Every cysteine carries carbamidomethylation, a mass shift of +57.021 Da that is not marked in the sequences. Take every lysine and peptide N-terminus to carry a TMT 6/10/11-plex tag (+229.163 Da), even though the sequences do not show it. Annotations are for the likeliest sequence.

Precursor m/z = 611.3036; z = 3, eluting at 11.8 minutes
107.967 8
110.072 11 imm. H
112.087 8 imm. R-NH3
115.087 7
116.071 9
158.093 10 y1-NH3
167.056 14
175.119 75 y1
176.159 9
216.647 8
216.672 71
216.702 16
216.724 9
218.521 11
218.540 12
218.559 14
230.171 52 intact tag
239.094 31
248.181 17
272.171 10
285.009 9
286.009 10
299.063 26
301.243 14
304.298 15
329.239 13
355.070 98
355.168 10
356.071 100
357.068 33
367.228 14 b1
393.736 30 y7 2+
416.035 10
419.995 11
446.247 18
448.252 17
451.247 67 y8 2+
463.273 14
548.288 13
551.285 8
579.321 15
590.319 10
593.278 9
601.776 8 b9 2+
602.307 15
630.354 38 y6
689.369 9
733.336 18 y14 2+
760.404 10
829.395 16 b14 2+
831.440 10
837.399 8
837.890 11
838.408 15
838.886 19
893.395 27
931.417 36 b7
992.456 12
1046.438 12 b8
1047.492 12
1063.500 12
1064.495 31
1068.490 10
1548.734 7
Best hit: HSSGSMDDRPSISAR
Estimated probability: 90%
Next best: n/a
Modified residues: only the fixed ones
Measured neutral mass: 1830.889 Da
Order taken from the database: S2-D7, P10-A14

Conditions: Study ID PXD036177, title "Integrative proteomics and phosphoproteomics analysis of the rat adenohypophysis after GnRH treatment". The sample comes from Rattus norvegicus. Conditions of this sample: material: adenohypophysis; multiplexed conditions: negative control and GnRH (gonadorelin) treated. The proteins underwent trypsin digestion. Spectra were acquired by HCD fragmentation; the instrument was Q Exactive HF.